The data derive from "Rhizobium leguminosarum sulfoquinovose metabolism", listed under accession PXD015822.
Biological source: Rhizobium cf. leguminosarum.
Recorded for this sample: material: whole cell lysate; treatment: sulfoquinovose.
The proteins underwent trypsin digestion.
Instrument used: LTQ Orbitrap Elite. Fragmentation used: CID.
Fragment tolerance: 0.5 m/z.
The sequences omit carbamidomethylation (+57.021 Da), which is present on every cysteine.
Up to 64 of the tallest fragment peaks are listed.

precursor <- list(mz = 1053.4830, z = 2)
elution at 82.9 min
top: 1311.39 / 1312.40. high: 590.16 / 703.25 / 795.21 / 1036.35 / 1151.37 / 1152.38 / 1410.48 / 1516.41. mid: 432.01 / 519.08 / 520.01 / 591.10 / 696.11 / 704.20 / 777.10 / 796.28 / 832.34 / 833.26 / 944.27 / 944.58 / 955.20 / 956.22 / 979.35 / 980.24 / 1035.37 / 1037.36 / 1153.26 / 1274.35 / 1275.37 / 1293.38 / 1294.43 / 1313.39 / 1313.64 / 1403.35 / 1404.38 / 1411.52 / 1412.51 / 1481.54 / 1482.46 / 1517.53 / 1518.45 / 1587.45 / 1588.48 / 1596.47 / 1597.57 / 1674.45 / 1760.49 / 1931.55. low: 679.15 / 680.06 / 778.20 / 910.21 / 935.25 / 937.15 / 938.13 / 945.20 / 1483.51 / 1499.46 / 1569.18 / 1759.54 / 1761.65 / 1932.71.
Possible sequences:
1. AFQYDAVCN(+0.98)GFEIASGSIR (0.98)
Theoretical neutral mass: 2104.9524 Da
Error: -0.5 ppm
Intensity explained: 85%
Peak labels: 1311.39: y12, 1312.40: y12+i, 1151.37: y11, 1152.38: y11+i, 590.16: y6, 1410.48: y13, 1036.35: y10, 1516.41: b13, 795.21: b7, 703.25: y7, 1517.53: b13+i, 1411.52: y13+i, 955.20: b8, 832.34: y8, 519.08: y5, 1674.45: b15, 1294.43: y12-17, 944.58: y17(2+), 1481.54: y14, 1403.35: b12, 979.35: y9, 696.11: b6, 1293.38: y12-18, 591.10: y6+i, 1037.36: y10+i, 833.26: y8+i, 796.28: b7+i, 956.22: b8+i, 1596.47: y15, 1274.35: b11, 1587.45: b14, 1404.38: b12+i, 1482.46: y14+i, 432.01: y4, 1931.55: b18, 704.20: y7+i, 1760.49: y16+i, 980.24: y9+i, 777.10: b7-18, 520.01: y5+i, 935.25: y17-18(2+), 1932.71: b18+i, 1499.46: b13-17, 1759.54: y16, 679.15: b6-17, 938.13: b8-17, 937.15: b8-18